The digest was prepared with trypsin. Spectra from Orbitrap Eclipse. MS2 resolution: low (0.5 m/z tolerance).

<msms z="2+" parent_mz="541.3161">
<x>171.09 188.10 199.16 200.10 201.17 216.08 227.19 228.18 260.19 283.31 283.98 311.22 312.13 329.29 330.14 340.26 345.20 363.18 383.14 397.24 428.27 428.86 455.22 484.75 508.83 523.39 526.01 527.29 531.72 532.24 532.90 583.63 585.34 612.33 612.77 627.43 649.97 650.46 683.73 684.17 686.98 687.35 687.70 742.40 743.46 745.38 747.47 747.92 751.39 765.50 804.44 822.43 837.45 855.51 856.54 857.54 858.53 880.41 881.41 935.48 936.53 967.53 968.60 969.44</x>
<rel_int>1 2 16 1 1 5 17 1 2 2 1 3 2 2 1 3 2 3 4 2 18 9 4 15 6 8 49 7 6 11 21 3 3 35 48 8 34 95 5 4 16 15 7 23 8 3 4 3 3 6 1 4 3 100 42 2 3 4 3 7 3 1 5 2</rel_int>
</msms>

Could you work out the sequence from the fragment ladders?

The precursor ion (m/z 541.3161, charge 2+) has a neutral mass of 1080.618 Da.

y-ion series, C-terminus onward, starting at 19.018 (water plus a proton):
y2 260.19: +241.17 = a gap that may be K/Q + L/I (this step gives no order)
y3 397.24: +137.05 = H
y5 627.43: +230.19 = a gap that may be D + D, or E + T, or M + V (this step gives no order)
y6 742.40: +114.97 = D
y7 855.51: +113.11 = L/I
y8 968.60: +113.09 = L/I
What is left from the last y ion to MH+: 113.02 = L/I

b ladder from the N-terminus, baseline proton = 1.007:
b2 227.19: +226.18 = a gap that may be E + P, or L/I + L/I (this step gives no order)
b3 340.26: +113.07 = L/I
b4 455.22: +114.96 = D
b ion 822.43: +367.21 = an unread stretch
b ion 935.48: +113.05 = L/I
Remainder from the last b ion to MH+ minus water: 128.13 = K/Q

So far the sequence reads LLLD<230.19>HL(K/Q), with masses in place of the unread parts. Read L as L or I.

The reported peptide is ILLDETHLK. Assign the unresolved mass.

230.19 = ET (calculated 230.090)
Total: 1080.618 Da calculated, 1080.618 Da from the precursor.

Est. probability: 99%
Marked peaks: 199.16 a2, 227.19 b2, 260.19 y2, 340.26 b3, 397.24 y3, 428.27 y7 2+, 455.22 b4, 484.75 y8 2+, 532.24 parent-H2O 2+, 627.43 y5, 742.40 y6, 743.46 y6 13C, 804.44 b7-H2O, 822.43 b7, 837.45 y7-H2O, 855.51 y7, 856.54 y7 13C, 935.48 b8, 936.53 b8 13C, 968.60 y8, 969.44 y8 13C